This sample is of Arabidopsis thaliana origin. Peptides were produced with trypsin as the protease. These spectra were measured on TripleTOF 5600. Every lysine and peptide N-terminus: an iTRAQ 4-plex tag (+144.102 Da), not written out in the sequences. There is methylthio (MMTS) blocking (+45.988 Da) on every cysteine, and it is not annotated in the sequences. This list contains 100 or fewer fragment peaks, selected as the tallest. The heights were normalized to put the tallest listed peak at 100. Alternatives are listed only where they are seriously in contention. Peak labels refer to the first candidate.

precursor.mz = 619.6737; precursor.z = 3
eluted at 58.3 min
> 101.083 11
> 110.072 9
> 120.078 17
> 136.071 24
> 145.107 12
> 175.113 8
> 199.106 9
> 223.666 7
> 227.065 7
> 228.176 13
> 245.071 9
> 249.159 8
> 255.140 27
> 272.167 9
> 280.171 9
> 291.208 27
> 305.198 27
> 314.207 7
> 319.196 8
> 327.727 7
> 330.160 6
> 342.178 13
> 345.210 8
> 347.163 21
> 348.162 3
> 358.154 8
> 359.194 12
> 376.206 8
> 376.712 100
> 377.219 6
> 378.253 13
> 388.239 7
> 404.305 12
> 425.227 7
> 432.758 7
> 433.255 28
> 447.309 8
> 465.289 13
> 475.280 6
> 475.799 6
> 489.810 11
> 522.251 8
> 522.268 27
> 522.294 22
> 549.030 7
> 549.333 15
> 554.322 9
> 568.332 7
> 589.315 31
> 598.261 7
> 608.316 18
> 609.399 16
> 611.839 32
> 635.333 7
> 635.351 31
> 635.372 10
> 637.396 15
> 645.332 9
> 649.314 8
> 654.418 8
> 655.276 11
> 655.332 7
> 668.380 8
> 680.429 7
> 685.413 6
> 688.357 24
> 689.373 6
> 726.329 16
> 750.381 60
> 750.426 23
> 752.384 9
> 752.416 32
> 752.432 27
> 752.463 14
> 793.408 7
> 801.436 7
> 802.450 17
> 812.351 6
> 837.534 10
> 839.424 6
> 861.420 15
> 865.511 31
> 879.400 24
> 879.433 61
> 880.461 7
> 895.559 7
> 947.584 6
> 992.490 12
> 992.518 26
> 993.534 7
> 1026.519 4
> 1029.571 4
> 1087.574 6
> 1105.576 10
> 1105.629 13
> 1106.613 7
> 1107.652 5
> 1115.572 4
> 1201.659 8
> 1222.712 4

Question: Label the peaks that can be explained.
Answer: y2 +PR = 272.167, y4 +YS = 522.268, y5 +L = 635.351, y6 +D = 750.381, y7 +E = 879.433, y8 +I = 992.518, y9 +I = 1105.576, b3 +KGY = 637.396, b3(2+) = 319.196, b4 +D = 752.416, b4(2+) = 376.712, b5 +I = 865.511, b5(2+) = 433.255, b7(2+) +IE = 554.322, b8(2+) +D = 611.839, b9(2+) +L = 668.380, b11(2+) +YS = 793.408, y2-17 = 255.140, y3-17 = 342.178, y7-18 = 861.420, y9-18 = 1087.574, a3 = 609.399

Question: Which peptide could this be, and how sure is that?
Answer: KGYDIIEDLYSPR (prob. 99%)

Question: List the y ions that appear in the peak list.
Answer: y2, y4, y5, y6, y7, y8 and y9.

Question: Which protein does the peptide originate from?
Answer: Importin beta-like SAD2 homolog (At3g59020, F4J738), residues 375 to 387 (shared; other genes: 1).